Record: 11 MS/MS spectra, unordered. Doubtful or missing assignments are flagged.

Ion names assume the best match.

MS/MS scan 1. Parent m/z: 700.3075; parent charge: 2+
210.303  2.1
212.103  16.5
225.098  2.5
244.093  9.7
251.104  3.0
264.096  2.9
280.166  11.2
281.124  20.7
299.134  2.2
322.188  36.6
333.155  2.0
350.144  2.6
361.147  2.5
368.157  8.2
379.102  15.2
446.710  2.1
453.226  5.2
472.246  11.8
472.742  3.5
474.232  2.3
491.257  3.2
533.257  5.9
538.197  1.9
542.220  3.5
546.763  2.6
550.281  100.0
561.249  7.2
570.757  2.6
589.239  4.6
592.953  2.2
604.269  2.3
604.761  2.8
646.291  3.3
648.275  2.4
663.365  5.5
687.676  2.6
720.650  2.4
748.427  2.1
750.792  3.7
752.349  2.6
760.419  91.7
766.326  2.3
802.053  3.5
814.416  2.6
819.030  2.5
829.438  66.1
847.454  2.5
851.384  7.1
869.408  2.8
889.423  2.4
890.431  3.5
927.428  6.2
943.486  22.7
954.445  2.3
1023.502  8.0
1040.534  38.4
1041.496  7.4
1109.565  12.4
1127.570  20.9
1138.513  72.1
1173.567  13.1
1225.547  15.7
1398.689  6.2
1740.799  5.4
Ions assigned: y2 +FR (322.188) | y3 +M (453.226) | y4 +P (550.281) | y5 +L (663.365) | y6 +P (760.419) | y9 +PNS[Phospho] (1138.513) | y10 +S (1225.547) | y4-NH3 (533.257) | y7-H3PO4 (829.438) | y8-H3PO4 (943.486) | y8-H3PO4²⁺ (472.246) | y9-H3PO4 (1040.534) | y9-NH3²⁺ (561.249) | y10-H3PO4 (1127.570) | y10-H2O²⁺ (604.269) | y10-NH3²⁺ (604.761) | y11-NH3²⁺ (648.275) | b3-H2O (244.093) | b6-H3PO4 (542.220) | internal-PN (212.103) | internal-SPN-H2O (281.124) | internal-SPN (299.134) | internal-PNS[Phospho] (379.102) | internal-PNS[Phospho]PL (589.239)
Candidate sequences:
- SSSPNS[Phospho]PLPMFR, 0.99
Formula: C57H91N16O21PS
Explained intensity: 78%
Cleavages seen: 7 of 11
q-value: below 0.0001
Taxon: Homo sapiens

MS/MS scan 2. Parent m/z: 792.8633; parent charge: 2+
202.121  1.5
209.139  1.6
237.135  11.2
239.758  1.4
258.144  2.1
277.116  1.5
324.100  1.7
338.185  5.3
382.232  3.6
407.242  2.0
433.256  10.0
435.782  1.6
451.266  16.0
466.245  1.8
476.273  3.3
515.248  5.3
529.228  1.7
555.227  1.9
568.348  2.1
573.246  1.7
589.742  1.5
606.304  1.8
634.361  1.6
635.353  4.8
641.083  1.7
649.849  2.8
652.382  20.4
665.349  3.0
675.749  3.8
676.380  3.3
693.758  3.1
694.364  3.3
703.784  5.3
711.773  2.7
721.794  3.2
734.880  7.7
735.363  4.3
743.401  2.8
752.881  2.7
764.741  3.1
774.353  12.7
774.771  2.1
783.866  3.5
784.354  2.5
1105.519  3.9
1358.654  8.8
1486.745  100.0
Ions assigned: y2 +YR (338.185) | y3 +L (451.266) | y5 +RS[Phospho] (774.353) | y3-H2O (433.256) | y5-H3PO4 (676.380) | y11-H3PO4 (1358.654) | prec-H2O²⁺ (783.866) | prec-NH3²⁺ (784.354)
Candidate sequences:
- KT[Phospho]TSAEIRS[Phospho]LYR, 0.40
- KTTS[Phospho]AEIRS[Phospho]LYR, 0.25
- KTT[Phospho]SAEIRS[Phospho]LYR, 0.20
- other, 0.15

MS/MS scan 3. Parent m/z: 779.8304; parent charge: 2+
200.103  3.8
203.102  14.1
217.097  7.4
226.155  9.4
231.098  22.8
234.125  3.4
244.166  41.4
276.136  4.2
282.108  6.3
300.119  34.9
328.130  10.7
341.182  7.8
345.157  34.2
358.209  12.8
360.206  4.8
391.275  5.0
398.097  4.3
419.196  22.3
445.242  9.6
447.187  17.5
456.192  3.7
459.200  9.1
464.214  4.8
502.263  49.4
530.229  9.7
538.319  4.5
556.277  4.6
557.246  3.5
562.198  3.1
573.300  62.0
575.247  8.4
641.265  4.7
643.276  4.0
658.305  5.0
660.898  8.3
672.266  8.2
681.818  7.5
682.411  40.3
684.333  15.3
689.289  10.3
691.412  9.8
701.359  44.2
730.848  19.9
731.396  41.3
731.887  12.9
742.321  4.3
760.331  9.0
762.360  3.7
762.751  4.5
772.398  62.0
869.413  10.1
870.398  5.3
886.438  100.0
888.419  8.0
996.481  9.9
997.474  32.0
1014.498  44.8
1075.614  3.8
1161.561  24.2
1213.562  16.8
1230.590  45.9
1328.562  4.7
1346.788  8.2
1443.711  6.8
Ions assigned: y2 +PK (244.166) | y3 +N (358.209) | y4 +S (445.242) | y5 +G (502.263) | y6 +A (573.300) | y7 +Q (701.359) | y8 +A (772.398) | y9 +N (886.438) | y10 +Q (1014.498) | y11 +F (1161.561) | y12 +S[Phospho] (1328.562) | b2 +TE (231.098) | b3 +S[Phospho] (398.097) | y2-H2O (226.155) | y3-NH3 (341.182) | y6-NH3 (556.277) | y7-NH3 (684.333) | y9-NH3 (869.413) | y10-H2O (996.481) | y10-NH3 (997.474) | y12-H3PO4 (1230.590) | b3-H3PO4 (300.119) | b4-H3PO4 (447.187) | b5-H3PO4 (575.247) | b6-H3PO4 (689.289) | b7-H3PO4 (760.331) | a2 (203.102) | prec-H3PO4²⁺ (730.848) | internal-AQ (200.103) | internal-FQ (276.136)
Candidate sequences:
- TES[Phospho]FQNAQAGSNPK, 0.99
Formula: C61H96N19O27P
Explained intensity: 69%
Cleavages seen: 11 of 13
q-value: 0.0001
Taxon: Homo sapiens

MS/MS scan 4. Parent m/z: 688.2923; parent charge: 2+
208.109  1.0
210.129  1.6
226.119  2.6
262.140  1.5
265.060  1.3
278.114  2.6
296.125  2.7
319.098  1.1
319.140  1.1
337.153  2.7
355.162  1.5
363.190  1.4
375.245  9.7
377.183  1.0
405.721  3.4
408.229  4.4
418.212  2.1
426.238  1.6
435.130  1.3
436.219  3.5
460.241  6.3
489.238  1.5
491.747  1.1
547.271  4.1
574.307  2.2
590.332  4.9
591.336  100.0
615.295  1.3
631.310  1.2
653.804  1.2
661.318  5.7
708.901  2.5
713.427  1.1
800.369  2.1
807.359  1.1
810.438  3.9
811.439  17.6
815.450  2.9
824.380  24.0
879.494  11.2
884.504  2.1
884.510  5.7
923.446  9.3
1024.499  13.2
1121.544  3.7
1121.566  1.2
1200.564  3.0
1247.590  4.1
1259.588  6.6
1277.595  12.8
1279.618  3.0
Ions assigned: y2 +DK (262.140) | y3 +T (363.190) | y4 +P (460.241) | y5 +S (547.271) | y6 +N (661.318) | y7 +Y (824.380) | y8 +V (923.446) | y9 +T (1024.499) | y10 +P (1121.544) | y7-NH3 (807.359) | b4-H3PO4 (355.162) | b4-H2O (435.130) | internal-VYN (377.183)
Candidate sequences:
- SS[Phospho]PTVYNSPTDK, 0.65
- S[Phospho]SPTVYNSPTDK, 0.35
Taxon: Homo sapiens

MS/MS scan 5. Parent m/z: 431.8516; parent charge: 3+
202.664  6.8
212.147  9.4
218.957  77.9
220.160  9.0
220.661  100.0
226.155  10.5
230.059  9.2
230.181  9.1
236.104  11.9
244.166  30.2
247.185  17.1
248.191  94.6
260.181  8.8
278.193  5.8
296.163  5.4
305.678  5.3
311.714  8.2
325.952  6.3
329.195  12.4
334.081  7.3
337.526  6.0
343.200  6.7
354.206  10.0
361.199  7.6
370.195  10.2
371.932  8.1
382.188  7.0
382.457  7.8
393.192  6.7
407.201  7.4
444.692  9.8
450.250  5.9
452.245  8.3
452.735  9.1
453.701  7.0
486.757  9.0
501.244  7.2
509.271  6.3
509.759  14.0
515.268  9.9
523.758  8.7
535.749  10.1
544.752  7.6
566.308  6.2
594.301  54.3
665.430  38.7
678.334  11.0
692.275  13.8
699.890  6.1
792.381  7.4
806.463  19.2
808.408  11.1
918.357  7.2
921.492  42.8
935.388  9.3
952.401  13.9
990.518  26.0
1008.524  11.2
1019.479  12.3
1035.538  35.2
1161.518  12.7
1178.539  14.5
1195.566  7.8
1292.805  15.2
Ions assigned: y2 +PK (244.166) | y8 (1019.479) | y2-H2O (226.155) | y4-H3PO4 (450.250) | y7-H3PO4 (806.463) | y8-H3PO4 (921.492) | y9-H3PO4 (1035.538) | b8-H3PO4 (952.401)
Candidate sequences:
- C[Carbamidomethyl]NDSLRHS[Phospho]PK, 0.95
Formula: C48H81N18O20PS
Explained intensity: 17%
Cleavages seen: 2 of 9
Taxon: Homo sapiens

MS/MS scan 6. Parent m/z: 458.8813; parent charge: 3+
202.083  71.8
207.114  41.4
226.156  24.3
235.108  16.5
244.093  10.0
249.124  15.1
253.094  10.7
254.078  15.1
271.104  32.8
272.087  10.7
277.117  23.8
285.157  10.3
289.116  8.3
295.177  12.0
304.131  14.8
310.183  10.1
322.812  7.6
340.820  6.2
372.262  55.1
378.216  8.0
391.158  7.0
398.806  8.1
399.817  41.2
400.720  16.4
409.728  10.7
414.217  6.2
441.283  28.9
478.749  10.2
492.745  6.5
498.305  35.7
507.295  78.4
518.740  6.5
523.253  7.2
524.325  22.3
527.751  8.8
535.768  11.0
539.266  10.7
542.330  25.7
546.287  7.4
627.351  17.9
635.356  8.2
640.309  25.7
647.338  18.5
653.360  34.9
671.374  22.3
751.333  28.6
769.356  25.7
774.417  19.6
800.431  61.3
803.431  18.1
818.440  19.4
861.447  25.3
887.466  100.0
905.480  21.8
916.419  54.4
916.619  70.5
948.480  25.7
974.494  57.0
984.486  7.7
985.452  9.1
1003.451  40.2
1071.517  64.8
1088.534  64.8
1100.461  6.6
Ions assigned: y3 +PKK (372.262) | y4 +S[Phospho] (539.266) | y5 +T (640.309) | y6 +E (769.356) | y7 +F (916.419) | y8 +S (1003.451) | b3 +GLN (285.157) | y4-H3PO4 (441.283) | y5-H3PO4 (542.330) | y6-H3PO4 (671.374) | y6-H2O (751.333) | y7-H3PO4 (818.440) | y7-H3PO4²⁺ (409.728) | y8-H3PO4 (905.480) | y8-H2O (985.452) | internal-NSS-H2O (271.104) | internal-NSS (289.116)
Candidate sequences:
- GLNSSFETS[Phospho]PKK, 0.98
Formula: C56H92N15O23P
Explained intensity: 27%
Cleavages seen: 7 of 11
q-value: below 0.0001
Taxon: Homo sapiens

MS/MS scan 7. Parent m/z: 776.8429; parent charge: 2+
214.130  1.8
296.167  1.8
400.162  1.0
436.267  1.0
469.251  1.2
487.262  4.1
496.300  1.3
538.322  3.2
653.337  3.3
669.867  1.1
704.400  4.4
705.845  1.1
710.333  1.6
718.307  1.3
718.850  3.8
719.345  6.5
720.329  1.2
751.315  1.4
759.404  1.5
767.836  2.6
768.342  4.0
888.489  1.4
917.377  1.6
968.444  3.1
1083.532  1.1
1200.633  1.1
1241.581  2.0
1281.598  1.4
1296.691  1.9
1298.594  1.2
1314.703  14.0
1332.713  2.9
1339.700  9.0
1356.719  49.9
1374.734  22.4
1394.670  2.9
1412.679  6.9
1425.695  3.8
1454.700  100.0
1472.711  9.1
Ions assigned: y5 (487.262) | y7 +PS[Phospho] (751.315) | b2 +GR (214.130) | b5 +PAR (538.322) | y5-H2O (469.251) | y7-H3PO4 (653.337) | y9-H3PO4 (917.377) | y12-H3PO4 (1241.581) | b7-H3PO4 (704.400) | b9-H3PO4 (968.444) | prec-H2O²⁺ (767.836) | prec-NH3²⁺ (768.342)
Candidate sequences:
- GRPARPS[Phospho]PS[Phospho]PTGGR, 0.90
Formula: C57H99N23O24P2
Explained intensity: 11%
Cleavages seen: 4 of 13
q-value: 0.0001
Taxon: Homo sapiens

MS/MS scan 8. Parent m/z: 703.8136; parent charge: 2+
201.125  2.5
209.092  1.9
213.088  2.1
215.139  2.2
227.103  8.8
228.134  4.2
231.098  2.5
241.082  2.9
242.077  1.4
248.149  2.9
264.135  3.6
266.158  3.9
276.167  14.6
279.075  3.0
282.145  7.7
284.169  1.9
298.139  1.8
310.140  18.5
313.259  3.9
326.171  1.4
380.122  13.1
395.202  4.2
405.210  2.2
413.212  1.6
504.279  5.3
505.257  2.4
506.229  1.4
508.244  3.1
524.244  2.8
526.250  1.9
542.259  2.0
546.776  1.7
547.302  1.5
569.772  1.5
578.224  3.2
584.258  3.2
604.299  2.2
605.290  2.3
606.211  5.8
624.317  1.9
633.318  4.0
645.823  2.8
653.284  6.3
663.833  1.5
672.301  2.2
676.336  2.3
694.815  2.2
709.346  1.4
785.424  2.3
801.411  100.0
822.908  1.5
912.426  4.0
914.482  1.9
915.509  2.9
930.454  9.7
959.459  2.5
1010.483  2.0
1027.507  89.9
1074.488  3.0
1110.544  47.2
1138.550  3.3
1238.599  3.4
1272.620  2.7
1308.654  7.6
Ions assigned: y2 +TR (276.167) | y3 +E (405.210) | y4 +V (504.279) | y5 +E (633.318) | y7 +PA (801.411) | y8 +E (930.454) | y9 +P (1027.507) | b3 +TPT[Phospho] (380.122) | y9-NH3 (1010.483) | y9-H2O²⁺ (505.257) | y10-H3PO4 (1110.544) | y11-H3PO4²⁺ (604.299) | b3-H3PO4 (282.145) | b5-H3PO4 (508.244) | b6-H3PO4 (605.290) | b7-H3PO4 (676.336) | prec-H2O²⁺ (694.815) | internal-PE-H2O (209.092) | internal-ET-H2O (213.088) | internal-PE (227.103) | internal-ET (231.098) | internal-PT[Phospho] (279.075) | internal-EPA (298.139) | internal-PAEVE (526.250)
Candidate sequences:
- TPT[Phospho]PEPAEVETR, 0.95
Formula: C56H92N15O25P
Explained intensity: 72%
Cleavages seen: 7 of 11
Taxon: Homo sapiens

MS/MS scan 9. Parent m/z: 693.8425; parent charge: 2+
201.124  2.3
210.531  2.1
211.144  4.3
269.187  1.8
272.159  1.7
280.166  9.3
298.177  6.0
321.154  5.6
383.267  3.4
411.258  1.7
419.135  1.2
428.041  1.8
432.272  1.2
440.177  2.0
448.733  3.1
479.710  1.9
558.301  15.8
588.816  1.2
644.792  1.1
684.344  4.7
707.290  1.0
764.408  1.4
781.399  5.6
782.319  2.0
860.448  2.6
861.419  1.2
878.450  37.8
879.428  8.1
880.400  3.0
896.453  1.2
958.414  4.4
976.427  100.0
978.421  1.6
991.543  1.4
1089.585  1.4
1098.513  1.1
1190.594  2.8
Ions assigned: y6 (558.301) | y8 +GS[Phospho] (782.319) | y10 +PP (976.427) | b2 +LS (201.124) | b3 +P (298.177) | b4 +L (411.258) | y7-H2O (707.290) | y8-H3PO4 (684.344) | y9-H3PO4 (781.399) | y10-H3PO4 (878.450) | y10-H2O (958.414) | y10-H2O²⁺ (479.710) | y11-H3PO4 (991.543) | b3-H2O (280.166) | a4 (383.267) | internal-PL (211.144) | internal-PPGS[Phospho] (419.135)
Candidate sequences:
- LSPLPPGS[Phospho]PGSAAR, 0.90
Formula: C57H96N17O21P
Explained intensity: 82%
Cleavages seen: 5 of 13
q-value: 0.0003
Taxon: Homo sapiens

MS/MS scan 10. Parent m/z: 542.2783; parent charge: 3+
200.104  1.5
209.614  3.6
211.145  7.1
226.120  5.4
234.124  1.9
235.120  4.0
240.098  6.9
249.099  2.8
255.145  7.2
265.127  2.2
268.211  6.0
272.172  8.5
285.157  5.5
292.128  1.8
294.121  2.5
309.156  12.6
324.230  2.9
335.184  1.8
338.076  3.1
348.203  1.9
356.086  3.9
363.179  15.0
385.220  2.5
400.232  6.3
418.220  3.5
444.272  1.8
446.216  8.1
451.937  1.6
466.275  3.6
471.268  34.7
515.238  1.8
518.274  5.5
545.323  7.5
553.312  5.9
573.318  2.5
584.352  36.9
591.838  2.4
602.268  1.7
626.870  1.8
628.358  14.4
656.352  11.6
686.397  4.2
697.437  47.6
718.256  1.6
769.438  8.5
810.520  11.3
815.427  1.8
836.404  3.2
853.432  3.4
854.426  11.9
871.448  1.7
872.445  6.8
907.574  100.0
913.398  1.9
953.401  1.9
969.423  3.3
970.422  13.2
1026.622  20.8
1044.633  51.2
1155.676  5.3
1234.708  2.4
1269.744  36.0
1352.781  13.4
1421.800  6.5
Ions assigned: y2 +PR (272.172) | y3 +Q (400.232) | y4 +A (471.268) | y5 +L (584.352) | y6 +L (697.437) | y7 +L (810.520) | y8 +P (907.574) | y9 +H (1044.633) | y11 +PQ (1269.744) | b3 +SST[Phospho] (356.086) | b6 +PQH (718.256) | y2-NH3 (255.145) | y12-H3PO4 (1352.781) | b3-H2O (338.076) | internal-AQ (200.104) | internal-PL (211.145) | internal-PQ (226.120) | internal-HP (235.120) | internal-PLL (324.230) | internal-HPL (348.203) | internal-PQH (363.179) | internal-PQHPL (573.318) | internal-PQHPLL (686.397)
Candidate sequences:
- SST[Phospho]PQHPLLLAQPR, 0.50
- S[Phospho]STPQHPLLLAQPR, 0.30
- SS[Phospho]TPQHPLLLAQPR, 0.15
Taxon: Homo sapiens

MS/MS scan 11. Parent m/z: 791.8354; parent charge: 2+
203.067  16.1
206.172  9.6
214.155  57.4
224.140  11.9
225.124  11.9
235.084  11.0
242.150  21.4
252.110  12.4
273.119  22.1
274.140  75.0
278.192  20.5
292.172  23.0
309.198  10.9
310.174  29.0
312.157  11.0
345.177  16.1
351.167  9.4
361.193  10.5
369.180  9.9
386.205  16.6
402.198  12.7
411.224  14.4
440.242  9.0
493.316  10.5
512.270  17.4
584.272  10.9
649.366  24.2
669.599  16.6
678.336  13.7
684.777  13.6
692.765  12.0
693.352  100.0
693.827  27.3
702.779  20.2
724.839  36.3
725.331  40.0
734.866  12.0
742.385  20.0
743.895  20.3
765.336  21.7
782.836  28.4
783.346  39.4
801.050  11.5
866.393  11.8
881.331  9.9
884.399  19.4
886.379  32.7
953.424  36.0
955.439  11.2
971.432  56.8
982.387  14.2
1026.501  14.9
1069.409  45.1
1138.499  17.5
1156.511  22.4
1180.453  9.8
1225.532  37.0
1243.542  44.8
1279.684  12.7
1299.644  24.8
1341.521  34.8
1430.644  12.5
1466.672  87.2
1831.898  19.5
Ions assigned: y2 +YK (310.174) | y3 +T (411.224) | y4 +T (512.270) | y7 +SS[Phospho]D (881.331) | y8 +T (982.387) | y9 +S (1069.409) | y12 +SGQ (1341.521) | b2 +QL (242.150) | b4 +SG (386.205) | y7-H3PO4 (783.346) | y8-H3PO4 (884.399) | y9-H3PO4 (971.432) | y10-NH3 (1180.453) | y11-H3PO4 (1156.511) | y12-H3PO4 (1243.542) | b2-H2O (224.140) | b2-NH3 (225.124) | b3-NH3 (312.157) | b4-NH3 (369.180) | b6-NH3 (584.272) | a2 (214.155) | prec-H2O²⁺ (782.836) | internal-SGQ (273.119)
Candidate sequences:
- QLSGQSTSS[Phospho]DTTYK, 0.65
- QLSGQSTS[Phospho]SDTTYK, 0.35
Taxon: Homo sapiens

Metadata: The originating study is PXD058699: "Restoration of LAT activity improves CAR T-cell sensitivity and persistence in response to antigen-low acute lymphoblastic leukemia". The material is from Homo sapiens. The protease used was trypsin. The spectra were recorded on Q Exactive HF-X. Where isotope peaks gave a fragment's charge, it was converted to its singly charged m/z.